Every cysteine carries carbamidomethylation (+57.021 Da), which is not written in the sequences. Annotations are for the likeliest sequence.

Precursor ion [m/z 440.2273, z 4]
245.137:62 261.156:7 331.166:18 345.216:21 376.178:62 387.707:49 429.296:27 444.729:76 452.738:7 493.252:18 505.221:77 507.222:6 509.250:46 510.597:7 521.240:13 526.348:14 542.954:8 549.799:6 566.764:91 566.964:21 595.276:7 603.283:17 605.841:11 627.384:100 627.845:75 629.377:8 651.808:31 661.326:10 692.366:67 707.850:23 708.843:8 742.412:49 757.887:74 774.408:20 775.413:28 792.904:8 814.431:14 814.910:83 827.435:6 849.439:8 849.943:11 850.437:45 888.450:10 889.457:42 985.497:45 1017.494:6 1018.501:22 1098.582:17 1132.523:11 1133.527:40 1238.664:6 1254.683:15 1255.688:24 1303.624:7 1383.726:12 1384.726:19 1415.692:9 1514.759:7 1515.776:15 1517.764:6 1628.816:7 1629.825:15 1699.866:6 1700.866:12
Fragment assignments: y2 +NK 261.156, y4 +EM 521.240, z2 +NK 245.137, z3 +M 376.178, z4 +E 505.221, z5 +R 661.326, z5 2+ 331.166, z6 +L 774.408, z6 2+ 387.707, z7 +N 888.450, z7 2+ 444.729, z8 +E 1017.494, z8 2+ 509.250, z9 +D 1132.523, z9 2+ 566.764, z10 2+ +G 595.276, z12 2+ +KP 707.850, z14 3+ +LV 542.954, c3 +DLV 345.216, c6 +KPG 627.384, c7 +D 742.412, c9 +EN 985.497, c9 2+ 493.252, c10 +L 1098.582, c10 2+ 549.799, c11 +R 1254.683, c11 2+ 627.845, c12 +E 1383.726, c12 2+ 692.366, c13 +M 1514.759, c13 2+ 757.887, c14 +N 1628.816, c14 2+ 814.910, z6+H 775.413, z7+H 889.457, z8+H 1018.501, z9+H 1133.527, z12+H 1415.692, c12 13C 1384.726
Proposed peptides: {"DLVKPGDENLREMNK": "near certain, 99%"}
Mods: none
Formula: C73H124N22O26S
Calculated mass: 1756.8778 Da
Bonds covered: 12 of 14
Organism: Mus musculus
Observed mass: 1756.880 Da

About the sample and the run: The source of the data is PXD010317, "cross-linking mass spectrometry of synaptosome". The sample was prepared from Mus musculus. Experimental condition: run type: fraction series; strain: C57BL/6; material: cerebellum; extract: synaptosome fraction; treatment: DSSO cross-linking; fraction: SCX fraction 17. Peptides were produced with trypsin as the protease. Peptides were fragmented with ETD and the spectra were recorded on LTQ Orbitrap Elite.